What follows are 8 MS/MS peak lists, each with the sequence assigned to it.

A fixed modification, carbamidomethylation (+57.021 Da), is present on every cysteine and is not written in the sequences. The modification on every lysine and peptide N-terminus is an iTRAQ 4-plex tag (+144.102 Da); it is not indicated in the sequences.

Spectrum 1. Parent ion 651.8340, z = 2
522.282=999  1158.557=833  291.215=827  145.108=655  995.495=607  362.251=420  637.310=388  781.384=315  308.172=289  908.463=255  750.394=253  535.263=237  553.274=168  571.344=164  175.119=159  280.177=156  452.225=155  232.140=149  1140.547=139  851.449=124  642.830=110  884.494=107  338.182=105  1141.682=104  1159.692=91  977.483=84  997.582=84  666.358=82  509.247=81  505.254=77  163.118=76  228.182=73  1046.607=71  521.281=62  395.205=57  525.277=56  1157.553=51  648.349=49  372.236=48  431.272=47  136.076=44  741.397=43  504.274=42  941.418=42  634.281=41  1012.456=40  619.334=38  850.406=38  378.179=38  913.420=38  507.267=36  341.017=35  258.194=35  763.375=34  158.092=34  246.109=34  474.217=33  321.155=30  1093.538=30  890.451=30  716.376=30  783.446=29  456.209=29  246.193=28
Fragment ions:
| m/z | ion |
|---|---|
| 291.215 | y1 |
| 362.251 | y2 |
| 522.282 | y3 |
| 637.310 | y4 |
| 750.394 | y5 |
| 851.449 | y6 |
| 908.463 | y7 |
| 995.495 | y8 |
| 308.172 | b1 |
| 395.205 | b2 |
| 452.225 | b3 |
| 553.274 | b4 |
| 666.358 | b5 |
| 781.384 | b6 |
| 941.418 | b7 |
| 1012.456 | b8 |
| 504.274 | y3-H2O |
| 505.254 | y3-NH3 |
| 890.451 | y7-H2O |
| 977.483 | y8-H2O |
| 535.263 | b4-H2O |
| 648.349 | b5-H2O |
| 763.375 | b6-H2O |
| 280.177 | a1 |
| 525.277 | a4 |
| 913.420 | a7 |
| 642.830 | p-H2O++ |
| 246.109 | internal SGT |
| 136.076 | immonium Y |
| 145.108 | whole tag |
Hits: {"YSGTLDCAK": "high"}
Theoretical neutral mass: 1301.6529 Da

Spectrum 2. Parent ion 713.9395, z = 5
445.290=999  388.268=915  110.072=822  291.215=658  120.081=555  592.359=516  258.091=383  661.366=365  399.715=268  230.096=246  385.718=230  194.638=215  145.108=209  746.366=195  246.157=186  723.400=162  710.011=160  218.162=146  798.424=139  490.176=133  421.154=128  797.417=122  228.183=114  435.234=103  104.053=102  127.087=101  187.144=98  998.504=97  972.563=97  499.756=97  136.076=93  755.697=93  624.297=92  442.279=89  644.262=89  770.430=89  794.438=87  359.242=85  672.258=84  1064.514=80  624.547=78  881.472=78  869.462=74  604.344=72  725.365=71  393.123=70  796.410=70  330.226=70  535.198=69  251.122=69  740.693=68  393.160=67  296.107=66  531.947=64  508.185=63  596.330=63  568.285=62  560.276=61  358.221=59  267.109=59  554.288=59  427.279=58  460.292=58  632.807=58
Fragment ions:
| m/z | ion |
|---|---|
| 291.215 | y1 |
| 388.268 | y2 |
| 194.638 | y2++ |
| 445.290 | y3 |
| 592.359 | y4 |
| 723.400 | y5 |
| 794.438 | y6 |
| 881.472 | y7 |
| 246.157 | b1 |
| 359.242 | b2 |
| 460.292 | b3 |
| 604.344 | b5 |
| 661.366 | b6 |
| 798.424 | b7 |
| 399.715 | b7++ |
| 869.462 | b8 |
| 435.234 | b8++ |
| 998.504 | b9 |
| 499.756 | b9++ |
| 568.285 | b10++ |
| 632.807 | b11++ |
| 797.417 | b13++ |
| 531.947 | b13+++ |
| 1064.514 | b17++ |
| 710.011 | b17+++ |
| 755.697 | b18+++ |
| 427.279 | y3-H2O |
| 442.279 | b3-H2O |
| 218.162 | a1 |
| 770.430 | a7 |
| 230.096 | internal PC-CO |
| 258.091 | internal PC |
| 267.109 | internal EH |
| 330.226 | internal GK |
| 421.154 | internal PYC |
| 508.185 | internal PCYS |
| 535.198 | internal PYCN |
| 596.330 | internal HEGK |
| 672.258 | internal PYCNH |
| 104.053 | immonium M |
| 110.072 | immonium H |
| 120.081 | immonium F |
| 136.076 | immonium Y |
| 145.108 | whole tag |
Hits: {"TLTSGGHAEHEGKPYCNHPCYSAMFGPK": "high"}
Theoretical neutral mass: 3564.6702 Da

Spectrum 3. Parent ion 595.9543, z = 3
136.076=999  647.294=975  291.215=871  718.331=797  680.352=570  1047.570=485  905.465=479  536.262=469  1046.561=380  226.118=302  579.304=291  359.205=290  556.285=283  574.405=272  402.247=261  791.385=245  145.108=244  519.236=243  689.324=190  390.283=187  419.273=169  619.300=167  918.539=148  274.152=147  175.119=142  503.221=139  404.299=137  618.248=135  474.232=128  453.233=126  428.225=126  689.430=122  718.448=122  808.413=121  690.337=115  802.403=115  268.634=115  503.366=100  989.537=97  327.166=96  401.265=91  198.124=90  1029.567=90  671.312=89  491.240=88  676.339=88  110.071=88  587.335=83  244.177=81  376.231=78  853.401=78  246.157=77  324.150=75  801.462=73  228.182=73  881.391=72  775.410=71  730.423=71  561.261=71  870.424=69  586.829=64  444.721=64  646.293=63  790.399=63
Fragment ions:
| m/z | ion |
|---|---|
| 291.215 | y1 |
| 419.273 | y2 |
| 579.304 | y3 |
| 680.352 | y4 |
| 808.413 | y5 |
| 905.465 | y6 |
| 453.233 | y6++ |
| 244.177 | b1 |
| 359.205 | b2 |
| 519.236 | b3 |
| 647.294 | b4 |
| 718.331 | b5 |
| 881.391 | b6 |
| 401.265 | y2-H2O |
| 402.247 | y2-NH3 |
| 790.399 | y5-H2O |
| 791.385 | y5-NH3 |
| 444.721 | y6-NH3++ |
| 491.240 | a3 |
| 619.300 | a4 |
| 690.337 | a5 |
| 853.401 | a6 |
| 198.124 | internal PQ-CO |
| 226.118 | internal PQ |
| 327.166 | internal PQT |
| 136.076 | immonium Y |
| 145.108 | whole tag |
Hits: {"VDCQAYPQTCQK": "high"}
Theoretical neutral mass: 1784.8429 Da

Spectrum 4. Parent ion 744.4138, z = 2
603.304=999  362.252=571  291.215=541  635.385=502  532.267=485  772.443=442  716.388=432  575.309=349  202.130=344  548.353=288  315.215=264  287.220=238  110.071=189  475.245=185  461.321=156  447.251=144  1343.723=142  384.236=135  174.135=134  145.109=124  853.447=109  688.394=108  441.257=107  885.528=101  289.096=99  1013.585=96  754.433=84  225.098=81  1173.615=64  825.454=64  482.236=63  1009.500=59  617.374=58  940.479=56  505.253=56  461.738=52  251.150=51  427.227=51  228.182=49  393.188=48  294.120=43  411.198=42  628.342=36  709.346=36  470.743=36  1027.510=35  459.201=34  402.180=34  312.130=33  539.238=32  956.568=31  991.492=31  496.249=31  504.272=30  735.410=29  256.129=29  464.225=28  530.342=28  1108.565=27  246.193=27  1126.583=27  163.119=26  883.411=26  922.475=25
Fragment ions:
| m/z | ion |
|---|---|
| 291.215 | y1 |
| 362.252 | y2 |
| 461.321 | y3 |
| 548.353 | y4 |
| 635.385 | y5 |
| 772.443 | y6 |
| 885.528 | y7 |
| 956.568 | y8 |
| 1013.585 | y9 |
| 1173.615 | y10 |
| 202.130 | b1 |
| 315.215 | b2 |
| 475.245 | b3 |
| 532.267 | b4 |
| 603.304 | b5 |
| 716.388 | b6 |
| 853.447 | b7 |
| 427.227 | b7++ |
| 940.479 | b8 |
| 470.743 | b8++ |
| 1027.510 | b9 |
| 1126.583 | b10 |
| 530.342 | y4-H2O |
| 617.374 | y5-H2O |
| 754.433 | y6-H2O |
| 922.475 | b8-H2O |
| 461.738 | b8-H2O++ |
| 1009.500 | b9-H2O |
| 505.253 | b9-H2O++ |
| 1108.565 | b10-H2O |
| 174.135 | a1 |
| 287.220 | a2 |
| 447.251 | a3 |
| 504.272 | a4 |
| 575.309 | a5 |
| 688.394 | a6 |
| 825.454 | a7 |
| 735.410 | p-H2O++ |
| 225.098 | internal HS |
| 251.150 | internal IH |
| 289.096 | internal CGA |
| 294.120 | internal HSS-H2O |
| 312.130 | internal HSS |
| 402.180 | internal LCGA |
| 411.198 | internal HSSV |
| 110.071 | immonium H |
| 145.109 | whole tag |
Hits: {"GLCGAIHSSVAK": "high"}
Theoretical neutral mass: 1486.8170 Da

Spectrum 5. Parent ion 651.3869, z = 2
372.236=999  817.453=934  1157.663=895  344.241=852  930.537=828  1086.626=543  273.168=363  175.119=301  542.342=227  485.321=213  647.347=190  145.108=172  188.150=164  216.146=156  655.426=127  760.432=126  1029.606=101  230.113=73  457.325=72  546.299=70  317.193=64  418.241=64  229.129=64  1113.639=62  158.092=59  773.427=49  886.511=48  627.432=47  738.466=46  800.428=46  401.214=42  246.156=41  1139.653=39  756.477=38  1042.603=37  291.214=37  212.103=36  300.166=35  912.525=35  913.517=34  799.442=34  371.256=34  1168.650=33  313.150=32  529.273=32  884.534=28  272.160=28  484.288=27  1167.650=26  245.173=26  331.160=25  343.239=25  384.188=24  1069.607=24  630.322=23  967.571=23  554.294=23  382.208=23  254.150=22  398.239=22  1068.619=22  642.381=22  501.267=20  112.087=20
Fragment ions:
| m/z | ion |
|---|---|
| 175.119 | y1 |
| 246.156 | y2 |
| 317.193 | y3 |
| 418.241 | y4 |
| 546.299 | y5 |
| 647.347 | y6 |
| 760.432 | y7 |
| 817.453 | y8 |
| 930.537 | y9 |
| 1029.606 | y10 |
| 1086.626 | y11 |
| 216.146 | b1 |
| 273.168 | b2 |
| 372.236 | b3 |
| 485.321 | b4 |
| 542.342 | b5 |
| 655.426 | b6 |
| 756.477 | b7 |
| 884.534 | b8 |
| 158.092 | y1-NH3 |
| 229.129 | y2-NH3 |
| 300.166 | y3-NH3 |
| 401.214 | y4-NH3 |
| 529.273 | y5-NH3 |
| 630.322 | y6-NH3 |
| 799.442 | y8-H2O |
| 800.428 | y8-NH3 |
| 912.525 | y9-H2O |
| 913.517 | y9-NH3 |
| 1068.619 | y11-H2O |
| 1069.607 | y11-NH3 |
| 738.466 | b7-H2O |
| 967.571 | b9-H2O |
| 188.150 | a1 |
| 245.173 | a2 |
| 344.241 | a3 |
| 457.325 | a4 |
| 627.432 | a6 |
| 642.381 | p-H2O++ |
| 212.103 | internal TQ-H2O |
| 230.113 | internal TQ |
| 254.150 | internal GLT-H2O |
| 272.160 | internal GLT |
| 313.150 | internal TQT-H2O |
| 331.160 | internal TQT |
| 112.087 | immonium R-NH3 |
| 145.108 | whole tag |
Hits: {"AGVIGLTQTAAR": "high"}
Theoretical neutral mass: 1300.7585 Da

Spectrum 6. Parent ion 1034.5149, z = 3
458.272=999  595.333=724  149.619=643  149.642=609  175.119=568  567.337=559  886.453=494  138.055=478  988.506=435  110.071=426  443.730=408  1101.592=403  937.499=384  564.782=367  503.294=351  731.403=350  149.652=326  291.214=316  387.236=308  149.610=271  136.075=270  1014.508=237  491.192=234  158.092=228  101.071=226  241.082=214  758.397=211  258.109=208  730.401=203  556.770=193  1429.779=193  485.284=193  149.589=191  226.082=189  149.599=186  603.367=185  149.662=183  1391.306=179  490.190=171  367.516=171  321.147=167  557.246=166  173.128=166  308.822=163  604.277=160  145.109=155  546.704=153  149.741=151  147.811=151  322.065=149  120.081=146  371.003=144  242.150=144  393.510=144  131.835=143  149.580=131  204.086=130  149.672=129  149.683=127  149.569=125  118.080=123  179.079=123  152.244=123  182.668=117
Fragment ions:
| m/z | ion |
|---|---|
| 175.119 | y1 |
| 503.294 | y4 |
| 731.403 | y6 |
| 988.506 | y8 |
| 1101.592 | y9 |
| 1429.779 | y12 |
| 387.236 | b2 |
| 458.272 | b3 |
| 595.333 | b4 |
| 758.397 | b5 |
| 886.453 | b6 |
| 443.730 | b6++ |
| 1014.508 | b7 |
| 564.782 | b8++ |
| 158.092 | y1-NH3 |
| 485.284 | y4-H2O |
| 567.337 | a4 |
| 730.401 | a5 |
| 242.150 | internal LQ |
| 258.109 | internal QE |
| 557.246 | internal HYQQ |
| 101.071 | immonium Q |
| 110.071 | immonium H |
| 136.075 | immonium Y |
| 145.109 | whole tag |
Hits: {"ELAHYQQNQEADTSLQLQEEVQSLR": "high"}
Theoretical neutral mass: 3100.5183 Da

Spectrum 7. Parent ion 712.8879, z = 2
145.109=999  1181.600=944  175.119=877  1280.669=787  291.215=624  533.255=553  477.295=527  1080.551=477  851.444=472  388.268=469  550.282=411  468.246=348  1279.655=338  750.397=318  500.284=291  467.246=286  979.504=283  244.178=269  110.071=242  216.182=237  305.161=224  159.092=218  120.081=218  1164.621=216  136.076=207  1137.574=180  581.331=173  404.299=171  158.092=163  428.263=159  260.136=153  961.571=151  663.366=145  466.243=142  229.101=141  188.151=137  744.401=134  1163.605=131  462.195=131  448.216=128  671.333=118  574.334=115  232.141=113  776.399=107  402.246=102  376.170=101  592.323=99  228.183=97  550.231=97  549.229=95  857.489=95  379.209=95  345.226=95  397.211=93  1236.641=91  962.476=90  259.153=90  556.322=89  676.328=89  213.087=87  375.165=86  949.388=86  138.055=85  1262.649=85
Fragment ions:
| m/z | ion |
|---|---|
| 175.119 | y1 |
| 550.282 | y4 |
| 663.366 | y5 |
| 750.397 | y6 |
| 851.444 | y7 |
| 979.504 | y8 |
| 1080.551 | y9 |
| 1181.600 | y10 |
| 244.178 | b1 |
| 345.226 | b2 |
| 574.334 | b4 |
| 158.092 | y1-NH3 |
| 305.161 | y2-NH3 |
| 533.255 | y4-NH3 |
| 962.476 | y8-NH3 |
| 428.263 | b3-H2O |
| 556.322 | b4-H2O |
| 744.401 | b6-H2O |
| 857.489 | b7-H2O |
| 216.182 | a1 |
| 229.101 | internal PM |
| 376.170 | internal PMF |
| 120.081 | immonium F |
| 145.109 | whole tag |
Hits: {"VTTQTSLPMFR": "high"}
Theoretical neutral mass: 1423.7615 Da

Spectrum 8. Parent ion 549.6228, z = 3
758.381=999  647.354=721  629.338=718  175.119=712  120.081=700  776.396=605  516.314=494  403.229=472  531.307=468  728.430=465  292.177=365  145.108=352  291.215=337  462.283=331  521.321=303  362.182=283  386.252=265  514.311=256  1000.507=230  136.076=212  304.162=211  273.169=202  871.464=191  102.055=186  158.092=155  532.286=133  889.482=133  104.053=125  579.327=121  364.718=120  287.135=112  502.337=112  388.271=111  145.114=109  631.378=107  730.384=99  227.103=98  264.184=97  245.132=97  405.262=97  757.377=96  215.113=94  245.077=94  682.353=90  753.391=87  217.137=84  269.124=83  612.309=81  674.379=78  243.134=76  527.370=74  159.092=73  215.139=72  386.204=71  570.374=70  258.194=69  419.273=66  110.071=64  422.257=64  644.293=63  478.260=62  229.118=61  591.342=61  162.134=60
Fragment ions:
| m/z | ion |
|---|---|
| 175.119 | y1 |
| 304.162 | y2 |
| 403.229 | y3 |
| 516.314 | y4 |
| 647.354 | y5 |
| 776.396 | y6 |
| 889.482 | y7 |
| 273.169 | b1 |
| 386.252 | b2 |
| 514.311 | b3 |
| 629.338 | b4 |
| 758.381 | b5 |
| 871.464 | b6 |
| 1000.507 | b7 |
| 158.092 | y1-NH3 |
| 287.135 | y2-NH3 |
| 386.204 | y3-NH3 |
| 612.309 | b4-NH3 |
| 730.384 | a5 |
| 215.139 | internal EL-CO |
| 217.137 | internal ML-CO |
| 229.118 | internal VE |
| 243.134 | internal EL |
| 245.077 | internal DE |
| 245.132 | internal ML |
| 102.055 | immonium E |
| 104.053 | immonium M |
| 145.108 | whole tag |
Hits: {"QLQDELEMLVER": "high"}
Theoretical neutral mass: 1645.8467 Da

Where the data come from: The biological source of the sample is Mus musculus. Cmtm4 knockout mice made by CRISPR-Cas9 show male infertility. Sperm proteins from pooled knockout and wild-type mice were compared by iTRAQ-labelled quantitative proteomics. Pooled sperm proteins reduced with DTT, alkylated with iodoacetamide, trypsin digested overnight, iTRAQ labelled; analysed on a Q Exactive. The peptides result from digestion with trypsin. The instrument in this experiment was Q Exactive.